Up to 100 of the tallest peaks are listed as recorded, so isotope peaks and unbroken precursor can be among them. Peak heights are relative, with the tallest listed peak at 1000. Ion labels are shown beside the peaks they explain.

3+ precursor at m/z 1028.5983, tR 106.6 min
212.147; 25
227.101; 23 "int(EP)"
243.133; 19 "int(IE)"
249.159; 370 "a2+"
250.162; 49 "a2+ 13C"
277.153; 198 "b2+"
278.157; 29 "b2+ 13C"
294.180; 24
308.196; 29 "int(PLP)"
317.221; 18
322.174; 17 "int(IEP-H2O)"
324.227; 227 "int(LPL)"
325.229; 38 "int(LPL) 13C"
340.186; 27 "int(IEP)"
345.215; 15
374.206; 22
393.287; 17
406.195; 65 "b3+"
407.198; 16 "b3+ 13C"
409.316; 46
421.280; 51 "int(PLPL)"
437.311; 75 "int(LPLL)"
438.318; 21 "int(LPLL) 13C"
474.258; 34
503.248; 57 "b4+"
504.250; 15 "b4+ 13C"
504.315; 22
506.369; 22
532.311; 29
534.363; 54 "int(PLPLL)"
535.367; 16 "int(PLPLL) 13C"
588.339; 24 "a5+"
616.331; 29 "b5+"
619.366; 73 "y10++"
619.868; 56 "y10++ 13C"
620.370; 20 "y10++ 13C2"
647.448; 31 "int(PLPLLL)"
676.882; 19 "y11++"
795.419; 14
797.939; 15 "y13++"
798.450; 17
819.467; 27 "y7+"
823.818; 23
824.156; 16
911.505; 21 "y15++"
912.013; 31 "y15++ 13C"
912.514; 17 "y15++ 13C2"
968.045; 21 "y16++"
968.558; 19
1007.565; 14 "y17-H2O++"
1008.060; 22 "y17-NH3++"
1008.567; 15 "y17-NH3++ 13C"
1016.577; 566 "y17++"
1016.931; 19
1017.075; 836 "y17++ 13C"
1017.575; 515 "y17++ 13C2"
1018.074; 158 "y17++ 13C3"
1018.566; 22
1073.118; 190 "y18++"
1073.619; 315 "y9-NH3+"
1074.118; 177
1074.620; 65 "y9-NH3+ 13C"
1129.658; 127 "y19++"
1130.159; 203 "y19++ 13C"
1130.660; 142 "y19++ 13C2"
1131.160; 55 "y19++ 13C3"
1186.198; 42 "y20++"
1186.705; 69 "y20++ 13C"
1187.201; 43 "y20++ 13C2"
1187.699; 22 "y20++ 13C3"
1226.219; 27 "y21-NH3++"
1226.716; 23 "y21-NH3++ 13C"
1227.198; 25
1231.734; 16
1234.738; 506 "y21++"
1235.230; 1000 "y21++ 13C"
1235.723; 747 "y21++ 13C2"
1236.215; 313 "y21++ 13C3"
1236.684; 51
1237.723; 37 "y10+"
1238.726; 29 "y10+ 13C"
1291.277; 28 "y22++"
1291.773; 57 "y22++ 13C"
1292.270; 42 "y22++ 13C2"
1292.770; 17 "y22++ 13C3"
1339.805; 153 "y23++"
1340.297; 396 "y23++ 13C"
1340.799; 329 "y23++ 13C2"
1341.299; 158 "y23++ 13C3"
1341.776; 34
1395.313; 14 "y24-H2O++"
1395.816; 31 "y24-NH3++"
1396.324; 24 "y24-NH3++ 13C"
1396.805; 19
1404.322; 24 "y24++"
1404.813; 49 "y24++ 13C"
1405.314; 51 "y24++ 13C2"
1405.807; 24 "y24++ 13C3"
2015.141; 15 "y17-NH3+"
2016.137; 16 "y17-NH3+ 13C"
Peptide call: YIEPLPLLLPINILEDFTK(me3)PLSLSFR (high)
Error: +0.3 ppm
Cleavages seen: 14 of 25
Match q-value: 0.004
Neutral mass: 3082.773 Da

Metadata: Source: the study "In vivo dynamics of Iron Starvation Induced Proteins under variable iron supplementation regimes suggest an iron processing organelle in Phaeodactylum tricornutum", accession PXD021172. Sample source (organism): Phaeodactylum tricornutum. Protease for the digest: trypsin. The instrument was Q Exactive Plus.